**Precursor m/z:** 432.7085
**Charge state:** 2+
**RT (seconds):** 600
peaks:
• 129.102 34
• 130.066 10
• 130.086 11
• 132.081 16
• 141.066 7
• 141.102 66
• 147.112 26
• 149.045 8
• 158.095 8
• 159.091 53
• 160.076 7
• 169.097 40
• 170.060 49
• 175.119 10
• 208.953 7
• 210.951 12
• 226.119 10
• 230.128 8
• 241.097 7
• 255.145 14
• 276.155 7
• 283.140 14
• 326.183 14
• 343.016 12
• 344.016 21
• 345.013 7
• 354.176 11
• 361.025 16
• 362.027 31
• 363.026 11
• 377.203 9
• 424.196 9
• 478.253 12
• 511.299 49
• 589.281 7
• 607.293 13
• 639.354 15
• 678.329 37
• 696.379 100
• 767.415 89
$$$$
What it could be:
#1 WAETTEK 99%
Mods: none | Elemental formula: C38H57N9O14 | Precursor error: -0.1 ppm | Intensity explained: 26% | Cleavages seen: 6 of 6 | Order taken from the database: none
Peaks accounted for: 147.11 y1 | 276.16 y2 | 377.20 y3 | 478.25 y4 | 607.29 y5 | 678.33 y6 | 129.10 y1-H2O | 130.09 y1-NH3 | 589.28 y5-H2O | 230.13 a2 | 424.20 precursor-NH3²⁺ | 159.09 imm(W)

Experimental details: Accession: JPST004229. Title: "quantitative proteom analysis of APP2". Sample from Arabidopsis thaliana. Digestion of the proteins employed trypsin. Mass spectrometer: Orbitrap Exploris 480. Fragmentation method: HCD.